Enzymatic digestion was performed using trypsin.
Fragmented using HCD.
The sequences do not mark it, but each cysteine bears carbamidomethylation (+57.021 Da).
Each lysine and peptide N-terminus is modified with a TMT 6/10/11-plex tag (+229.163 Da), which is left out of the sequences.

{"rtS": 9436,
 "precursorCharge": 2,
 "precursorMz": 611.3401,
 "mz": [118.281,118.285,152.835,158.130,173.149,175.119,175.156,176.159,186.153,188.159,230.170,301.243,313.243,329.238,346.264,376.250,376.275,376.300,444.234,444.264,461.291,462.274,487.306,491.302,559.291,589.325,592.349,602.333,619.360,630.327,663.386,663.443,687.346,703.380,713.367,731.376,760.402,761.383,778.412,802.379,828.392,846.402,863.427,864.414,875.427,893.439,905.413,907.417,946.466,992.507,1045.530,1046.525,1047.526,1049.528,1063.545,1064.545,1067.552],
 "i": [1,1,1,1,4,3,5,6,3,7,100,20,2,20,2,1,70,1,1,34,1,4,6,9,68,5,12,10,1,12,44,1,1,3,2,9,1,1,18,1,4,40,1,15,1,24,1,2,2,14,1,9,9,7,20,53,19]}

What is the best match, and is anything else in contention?
VDDATDK
ID confidence: 0.99
Lower-ranked matches: none

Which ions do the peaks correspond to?
  230.170 intact tag
  301.243 a1
  329.238 b1
  376.275 y1
  444.264 b2
  491.302 y2
  559.291 b3
  592.349 y3
  602.333 prec-H2O++
  630.327 b4
  663.386 y4
  703.380 a5
  713.367 b5-H2O
  731.376 b5
  760.402 y5-H2O
  761.383 y5-NH3
  778.412 y5
  828.392 b6-H2O
  846.402 b6
  875.427 y6-H2O
  893.439 y6

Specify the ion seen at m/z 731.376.
m/z 731.376 = b5; the first 5 residues (VDDAT), charge 1+.

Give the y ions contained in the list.
y1, y2, y3, y4, y5 and y6.

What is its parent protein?
Uncharacterized protein (CHLRE_09g392867v5, A0A2K3DCH9), residues 2402 to 2408 (shared; other genes: 1).

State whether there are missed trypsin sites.
Missed sites: 0.